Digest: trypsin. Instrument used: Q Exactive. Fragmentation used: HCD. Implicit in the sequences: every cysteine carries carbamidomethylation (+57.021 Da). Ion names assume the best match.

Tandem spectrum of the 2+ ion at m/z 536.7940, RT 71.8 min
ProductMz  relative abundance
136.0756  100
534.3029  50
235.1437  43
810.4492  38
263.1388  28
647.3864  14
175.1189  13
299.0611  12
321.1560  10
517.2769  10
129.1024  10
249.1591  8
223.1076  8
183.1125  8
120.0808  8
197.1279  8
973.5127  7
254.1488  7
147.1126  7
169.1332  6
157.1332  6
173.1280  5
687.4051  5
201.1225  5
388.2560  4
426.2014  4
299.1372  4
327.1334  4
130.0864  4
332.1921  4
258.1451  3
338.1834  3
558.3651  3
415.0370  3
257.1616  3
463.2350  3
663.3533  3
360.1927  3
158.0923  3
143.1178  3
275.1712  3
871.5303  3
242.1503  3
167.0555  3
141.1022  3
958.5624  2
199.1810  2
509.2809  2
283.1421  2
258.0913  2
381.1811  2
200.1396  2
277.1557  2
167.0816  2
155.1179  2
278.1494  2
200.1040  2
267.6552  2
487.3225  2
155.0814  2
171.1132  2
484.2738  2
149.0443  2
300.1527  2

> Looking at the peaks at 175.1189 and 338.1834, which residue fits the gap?
The two peaks differ by 163.0645; this matches tyrosine (Y), residue mass 163.0633.

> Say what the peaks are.
175.1189,y1 +R
338.1834,y2 +Y
534.3029,y4 +PV
267.6552,y4++
647.3864,y5 +I
810.4492,y6 +Y
973.5127,y7 +Y
263.1388,b2 +VY
426.2014,b3 +Y
158.0923,y1-NH3
321.1560,y2-NH3
517.2769,y4-NH3
235.1437,a2
169.1332,int(PV-CO)
197.1279,int(PV)
249.1591,int(YI-CO)
277.1557,int(YI)
299.1372,int(YY-CO)
327.1334,int(YY)
360.1927,int(PVY)
136.0756,imm(Y)

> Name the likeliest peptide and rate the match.
VYYIPVYR
Confidence: secure
Other contenders: n/a

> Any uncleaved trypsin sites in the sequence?
None.

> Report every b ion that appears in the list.
b2 and b3.

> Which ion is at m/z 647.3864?
mz=647.3864; ion=y5; description=the last 5 residues (IPVYR), charge 1+

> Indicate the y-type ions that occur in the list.
y1, y2, y4, y5, y6 and y7.